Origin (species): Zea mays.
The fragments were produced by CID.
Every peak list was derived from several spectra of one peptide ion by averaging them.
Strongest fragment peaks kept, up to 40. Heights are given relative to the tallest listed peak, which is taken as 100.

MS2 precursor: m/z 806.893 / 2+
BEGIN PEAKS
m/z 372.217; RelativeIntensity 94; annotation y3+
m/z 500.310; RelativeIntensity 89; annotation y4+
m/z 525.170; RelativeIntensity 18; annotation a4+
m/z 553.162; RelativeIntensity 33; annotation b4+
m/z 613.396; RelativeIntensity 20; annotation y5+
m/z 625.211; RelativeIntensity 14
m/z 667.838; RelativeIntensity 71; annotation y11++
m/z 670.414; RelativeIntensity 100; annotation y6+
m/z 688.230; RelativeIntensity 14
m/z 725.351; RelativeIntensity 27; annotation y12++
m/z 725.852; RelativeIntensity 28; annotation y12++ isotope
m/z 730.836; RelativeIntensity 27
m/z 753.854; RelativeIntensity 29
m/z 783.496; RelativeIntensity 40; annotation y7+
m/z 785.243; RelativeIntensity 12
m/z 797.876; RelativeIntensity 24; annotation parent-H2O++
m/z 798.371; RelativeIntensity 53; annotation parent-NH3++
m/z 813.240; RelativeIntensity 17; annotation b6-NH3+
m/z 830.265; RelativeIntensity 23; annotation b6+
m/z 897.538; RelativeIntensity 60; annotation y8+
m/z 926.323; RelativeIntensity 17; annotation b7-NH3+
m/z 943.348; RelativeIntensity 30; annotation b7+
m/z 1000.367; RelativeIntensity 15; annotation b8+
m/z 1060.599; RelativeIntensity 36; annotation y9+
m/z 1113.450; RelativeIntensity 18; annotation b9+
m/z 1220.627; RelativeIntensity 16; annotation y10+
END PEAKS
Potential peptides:
1. YDNC(cam)YNLGIKPQK	0.99
Modifications: carbamidomethylation on C4
Bond coverage: 10 of 12
Order not fixed by the main ion series: P11-K13